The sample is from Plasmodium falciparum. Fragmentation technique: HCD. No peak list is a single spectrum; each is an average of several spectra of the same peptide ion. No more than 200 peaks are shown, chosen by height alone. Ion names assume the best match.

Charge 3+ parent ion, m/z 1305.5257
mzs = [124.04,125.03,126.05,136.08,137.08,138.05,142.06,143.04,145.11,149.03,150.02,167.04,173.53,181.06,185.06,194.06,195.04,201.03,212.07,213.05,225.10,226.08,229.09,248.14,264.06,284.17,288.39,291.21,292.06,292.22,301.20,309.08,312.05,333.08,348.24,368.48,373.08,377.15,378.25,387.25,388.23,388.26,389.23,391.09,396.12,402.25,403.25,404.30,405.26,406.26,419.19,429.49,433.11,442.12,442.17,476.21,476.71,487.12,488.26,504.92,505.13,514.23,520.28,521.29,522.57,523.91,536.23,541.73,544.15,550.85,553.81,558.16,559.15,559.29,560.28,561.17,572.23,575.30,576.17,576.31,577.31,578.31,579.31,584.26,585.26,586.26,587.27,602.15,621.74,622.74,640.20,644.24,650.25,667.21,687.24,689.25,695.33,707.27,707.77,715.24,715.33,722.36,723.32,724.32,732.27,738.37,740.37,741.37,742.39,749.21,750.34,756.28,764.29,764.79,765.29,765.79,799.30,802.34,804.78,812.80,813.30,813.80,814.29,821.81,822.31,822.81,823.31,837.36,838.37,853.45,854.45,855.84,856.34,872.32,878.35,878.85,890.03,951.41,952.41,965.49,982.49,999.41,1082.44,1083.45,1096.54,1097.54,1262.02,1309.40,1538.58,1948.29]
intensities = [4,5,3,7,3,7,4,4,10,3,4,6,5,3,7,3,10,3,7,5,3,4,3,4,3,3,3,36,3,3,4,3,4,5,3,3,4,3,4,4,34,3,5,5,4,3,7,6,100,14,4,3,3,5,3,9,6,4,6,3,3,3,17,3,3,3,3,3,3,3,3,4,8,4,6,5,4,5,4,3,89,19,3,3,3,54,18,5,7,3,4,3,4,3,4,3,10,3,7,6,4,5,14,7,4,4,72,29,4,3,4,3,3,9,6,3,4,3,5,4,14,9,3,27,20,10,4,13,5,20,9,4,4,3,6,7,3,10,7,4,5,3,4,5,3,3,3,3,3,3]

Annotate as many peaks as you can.
291.21 y1, 405.26 y2, 520.28 y3, 577.31 y4, 740.37 y5, 853.45 y6, 982.49 y7, 1096.54 y8, 586.26 b3, 723.32 b4, 837.36 b5, 419.19 b5^2, 951.41 b6, 476.21 b6^2, 1082.44 b7, 541.73 b7^2, 621.74 b8^2, 650.25 b9^2, 707.77 b10^2, 764.79 b11^2, 821.81 b12^2, 878.35 b13^2, 387.25 y2-18, 388.23 y2-17, 559.29 y4-18, 560.28 y4-17, 722.36 y5-18, 812.80 b12-18^2, 813.30 b12-17^2, 695.33 a4, 229.09 internal NN, 333.08 internal C[Carbamidomethyl]GD, 391.09 internal C[Carbamidomethyl]DD, 505.13 internal C[Carbamidomethyl]DDN, 136.08 immonium Y, 145.11 intact tag, 292.22 y1 13C, 389.23 y2-17 13C, 406.26 y2 13C, 476.71 b6^2 13C, 521.29 y3 13C, 578.31 y4 13C, 579.31 y4 13C2, 587.27 b3 13C, 724.32 b4 13C, 741.37 y5 13C, 742.39 y5 13C2, 765.29 b11^2 13C, 765.79 b11^2 13C2, 813.80 b12-17^2 13C, 814.29 b12-17^2 13C2, 822.31 b12^2 13C, 822.81 b12^2 13C2, 823.31 b12^2 13C3, 838.37 b5 13C, 854.45 y6 13C, 878.85 b13^2 13C, 952.41 b6 13C, 1083.45 b7 13C, 1097.54 y8 13C

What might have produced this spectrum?
[iTRAQ4plex]-YYDHNNMC[Carbamidomethyl]GDNNIC[Carbamidomethyl]DDNNIC[Carbamidomethyl]GDNEIYGDNK[iTRAQ4plex], probability 0.99

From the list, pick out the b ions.
b3, b4, b5, b6, b7, b8, b9, b10, b11, b12 and b13.

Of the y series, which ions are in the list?
y1, y2, y3, y4, y5, y6, y7 and y8.

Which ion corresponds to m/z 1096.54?
The m/z 1096.54 peak is y8, meaning the last 8 residues (NEIYGDNK), charge 1+.